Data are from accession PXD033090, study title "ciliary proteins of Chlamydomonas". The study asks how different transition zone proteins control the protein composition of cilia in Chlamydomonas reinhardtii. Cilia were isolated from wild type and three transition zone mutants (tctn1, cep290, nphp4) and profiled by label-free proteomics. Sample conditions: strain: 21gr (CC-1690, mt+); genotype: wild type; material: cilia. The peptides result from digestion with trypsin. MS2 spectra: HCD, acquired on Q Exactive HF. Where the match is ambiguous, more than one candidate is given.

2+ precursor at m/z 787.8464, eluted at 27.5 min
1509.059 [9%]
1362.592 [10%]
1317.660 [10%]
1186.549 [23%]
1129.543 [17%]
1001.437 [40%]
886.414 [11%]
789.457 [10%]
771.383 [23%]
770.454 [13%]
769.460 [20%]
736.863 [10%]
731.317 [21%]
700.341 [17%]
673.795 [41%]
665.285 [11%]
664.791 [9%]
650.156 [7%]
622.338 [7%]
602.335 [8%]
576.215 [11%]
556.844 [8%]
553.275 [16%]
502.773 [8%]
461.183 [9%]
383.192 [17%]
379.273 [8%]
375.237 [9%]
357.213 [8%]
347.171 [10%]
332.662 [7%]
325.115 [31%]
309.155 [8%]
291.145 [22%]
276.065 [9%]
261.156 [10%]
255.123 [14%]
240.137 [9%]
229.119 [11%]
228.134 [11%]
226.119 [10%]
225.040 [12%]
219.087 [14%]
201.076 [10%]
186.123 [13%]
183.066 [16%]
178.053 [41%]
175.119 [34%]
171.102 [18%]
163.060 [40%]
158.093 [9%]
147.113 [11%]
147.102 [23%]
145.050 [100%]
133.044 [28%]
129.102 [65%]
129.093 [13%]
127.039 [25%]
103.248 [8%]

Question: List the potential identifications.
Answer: LDC[Carbamidomethyl]GKDDAFTYNR, probability 90%

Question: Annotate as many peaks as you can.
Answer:
| m/z | ion |
|---|---|
| 133.044 | immonium C(cam) |
| 158.093 | y1-NH3 |
| 175.119 | y1 |
| 229.119 | b2 |
| 461.183 | internal DC[Carbamidomethyl]GK |
| 553.275 | y4 |
| 664.791 | y11-H2O(2+) |
| 665.285 | y11-NH3(2+) |
| 673.795 | y11(2+) |
| 700.341 | y5 |
| 731.317 | y12(2+) |
| 771.383 | y6 |
| 886.414 | y7 |
| 1001.437 | y8 |
| 1129.543 | y9 |
| 1186.549 | y10 |

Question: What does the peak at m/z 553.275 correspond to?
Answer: The signal at m/z 553.275 is annotated y4: the last 4 residues (TYNR), charge 1+.

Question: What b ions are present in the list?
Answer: b2.